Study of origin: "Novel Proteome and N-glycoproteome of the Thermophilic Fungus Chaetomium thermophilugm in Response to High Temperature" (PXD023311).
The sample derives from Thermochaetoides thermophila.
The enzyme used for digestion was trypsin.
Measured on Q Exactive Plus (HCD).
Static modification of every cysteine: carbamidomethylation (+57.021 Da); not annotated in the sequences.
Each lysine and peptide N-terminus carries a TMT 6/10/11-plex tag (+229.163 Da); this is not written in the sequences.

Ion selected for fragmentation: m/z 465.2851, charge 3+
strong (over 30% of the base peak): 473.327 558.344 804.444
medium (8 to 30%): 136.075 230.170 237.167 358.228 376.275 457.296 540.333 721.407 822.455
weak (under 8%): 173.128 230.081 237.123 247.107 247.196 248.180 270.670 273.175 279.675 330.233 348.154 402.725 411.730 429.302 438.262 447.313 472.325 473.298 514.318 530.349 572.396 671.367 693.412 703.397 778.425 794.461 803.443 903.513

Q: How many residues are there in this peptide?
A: Its length is 8 residues.

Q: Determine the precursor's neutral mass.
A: Result 1392.833 Da; calc: (m/z − 1.00728) × 3.

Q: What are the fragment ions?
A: 376.275 (y1 +K) | 473.327 (y2 +P) | 237.167 (y2++) | 572.396 (y3 +V) | 358.228 (b1 +Q) | 457.296 (b2 +V) | 558.344 (b3 +T) | 721.407 (b4 +Y) | 822.455 (b5 +T) | 540.333 (b3-H2O) | 703.397 (b4-H2O) | 804.444 (b5-H2O) | 903.513 (b6-H2O) | 330.233 (a1) | 429.302 (a2) | 530.349 (a3) | 693.412 (a4) | 794.461 (a5) | 136.075 (immonium Y) | 230.170 (tag ion)

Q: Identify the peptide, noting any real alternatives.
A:
1. QVTYTVPK [near certain, 99%]

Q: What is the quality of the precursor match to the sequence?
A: The expected m/z is 465.2867, making the error -3.4 ppm.

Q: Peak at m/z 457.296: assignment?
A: Ion b2 is the peak at m/z 457.296: the first 2 residues (QV), charge 1+.

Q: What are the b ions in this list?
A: b1, b2, b3, b4 and b5.